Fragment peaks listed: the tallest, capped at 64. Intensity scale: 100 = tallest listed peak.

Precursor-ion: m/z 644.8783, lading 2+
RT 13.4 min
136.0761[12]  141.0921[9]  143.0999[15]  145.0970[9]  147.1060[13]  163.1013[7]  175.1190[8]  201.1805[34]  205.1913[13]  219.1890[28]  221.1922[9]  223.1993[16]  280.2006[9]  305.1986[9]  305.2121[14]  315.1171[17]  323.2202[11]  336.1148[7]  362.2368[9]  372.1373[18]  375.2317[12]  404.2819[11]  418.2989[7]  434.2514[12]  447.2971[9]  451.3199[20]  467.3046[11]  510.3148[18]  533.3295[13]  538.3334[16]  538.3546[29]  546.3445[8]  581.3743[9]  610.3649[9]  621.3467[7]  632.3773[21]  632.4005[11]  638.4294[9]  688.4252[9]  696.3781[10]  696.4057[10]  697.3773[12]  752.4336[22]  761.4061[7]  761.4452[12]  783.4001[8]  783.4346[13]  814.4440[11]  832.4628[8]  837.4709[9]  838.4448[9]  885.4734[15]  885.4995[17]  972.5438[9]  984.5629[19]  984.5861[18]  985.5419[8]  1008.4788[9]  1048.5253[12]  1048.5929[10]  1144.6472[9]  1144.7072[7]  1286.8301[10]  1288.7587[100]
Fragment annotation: 175.1190: y1, 375.2317: y3, 814.4440: y7, 885.4734: y8, 404.2819: b1, 688.4252: b4, 305.2121: intact tag
Assignment: (itraq8)-VANVPELSR
Certainty: strong
Modified residues: an iTRAQ 8-plex tag on the N-terminus | Precursor error: -2.6 ppm | Backbone bonds with an ion: 5 of 8 | Observed mass: 1287.742 Da | Order not fixed by the main ion series: N3-V4, P5-E6, L7-S8

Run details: The sample material stems from Arachis hypogaea. Experimental condition: run type: fraction series; material: shell; extract: high-pH reversed-phase peptide fraction; itraq channels: mixed treatment conditions. Enzyme used for proteolysis: trypsin. Spectra from TripleTOF 5600.